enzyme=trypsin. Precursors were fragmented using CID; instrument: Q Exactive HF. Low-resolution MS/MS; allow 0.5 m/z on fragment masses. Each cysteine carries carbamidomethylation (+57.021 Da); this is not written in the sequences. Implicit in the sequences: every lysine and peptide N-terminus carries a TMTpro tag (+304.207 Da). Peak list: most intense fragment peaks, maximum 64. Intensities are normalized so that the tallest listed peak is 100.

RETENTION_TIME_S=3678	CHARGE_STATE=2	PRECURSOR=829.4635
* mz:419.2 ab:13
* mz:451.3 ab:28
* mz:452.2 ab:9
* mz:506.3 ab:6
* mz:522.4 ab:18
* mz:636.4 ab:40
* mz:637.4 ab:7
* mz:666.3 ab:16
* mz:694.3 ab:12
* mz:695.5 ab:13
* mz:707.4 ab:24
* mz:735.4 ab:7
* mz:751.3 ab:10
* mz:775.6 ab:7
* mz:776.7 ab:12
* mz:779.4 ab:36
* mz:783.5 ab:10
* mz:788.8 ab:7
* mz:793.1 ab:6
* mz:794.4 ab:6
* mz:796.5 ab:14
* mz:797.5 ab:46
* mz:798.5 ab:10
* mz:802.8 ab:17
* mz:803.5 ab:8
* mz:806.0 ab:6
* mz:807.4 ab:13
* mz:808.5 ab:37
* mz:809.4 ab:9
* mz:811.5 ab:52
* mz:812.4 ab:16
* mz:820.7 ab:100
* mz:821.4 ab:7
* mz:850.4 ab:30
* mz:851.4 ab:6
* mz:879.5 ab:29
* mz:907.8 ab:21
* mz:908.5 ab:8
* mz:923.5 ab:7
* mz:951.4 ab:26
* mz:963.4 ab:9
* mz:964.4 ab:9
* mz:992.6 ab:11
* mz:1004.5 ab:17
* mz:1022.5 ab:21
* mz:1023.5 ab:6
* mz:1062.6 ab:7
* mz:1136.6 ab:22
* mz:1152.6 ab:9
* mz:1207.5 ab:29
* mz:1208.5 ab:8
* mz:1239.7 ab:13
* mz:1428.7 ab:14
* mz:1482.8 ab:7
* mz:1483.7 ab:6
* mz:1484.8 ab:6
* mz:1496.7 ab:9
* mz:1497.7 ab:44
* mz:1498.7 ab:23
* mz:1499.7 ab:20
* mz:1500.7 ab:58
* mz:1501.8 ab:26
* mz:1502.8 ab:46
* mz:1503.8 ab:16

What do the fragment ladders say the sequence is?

Precursor record: m/z 829.4635 | charge 2+ | neutral mass 1656.912 Da.

The y ladder begins at 19.018 (water plus a proton) and is read from the C-terminus:
y1 451.3: +432.3 = K(+304.21)
y2 522.4: +71.1 = A
y3 636.4: +114.0 = N
y4 707.4: +71.0 = A
y5 808.5: +101.1 = T
y6 879.5: +71.0 = A
y7 992.6: +113.1 = L/I
y8 1152.6: +160.0 = C(+57.02)
y9 1239.7: +87.1 = S
Last y -> MH+ (whole peptide): 418.2 = N with the terminal +304.21

b ions: N-terminus first, starting mass one proton (1.007):
b1 419.2: +418.2 = N with the terminal +304.21
b2 506.3: +87.1 = S
b3 666.3: +160.0 = C(+57.02)
b4 779.4: +113.1 = L/I
b5 850.4: +71.0 = A
b6 951.4: +101.0 = T
b7 1022.5: +71.1 = A
b8 1136.6: +114.1 = N
b9 1207.5: +70.9 = A
End of the b ladder to MH+ - H2O: 432.4 = K(+304.21)

matched_peptide = NSCLATANAK; calculated_mass = 1656.911 Da. The mass differences alone cannot distinguish L from I.

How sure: 99%
Assigned peaks: 451.3 is y1, 522.4 is y2, 636.4 is y3, 707.4 is y4, 808.5 is y5, 879.5 is y6, 992.6 is y7, 1152.6 is y8, 1239.7 is y9, 419.2 is b1, 506.3 is b2, 666.3 is b3, 779.4 is b4, 850.4 is b5, 951.4 is b6, 1022.5 is b7, 1136.6 is b8, 1207.5 is b9, 1004.5 is b7-H2O, 923.5 is a6, 820.7 is prec-H2O++, 452.2 is y1 M+1, 637.4 is y3 M+1, 809.4 is y5 M+1, 851.4 is b5 M+1, 1023.5 is b7 M+1, 1208.5 is b9 M+1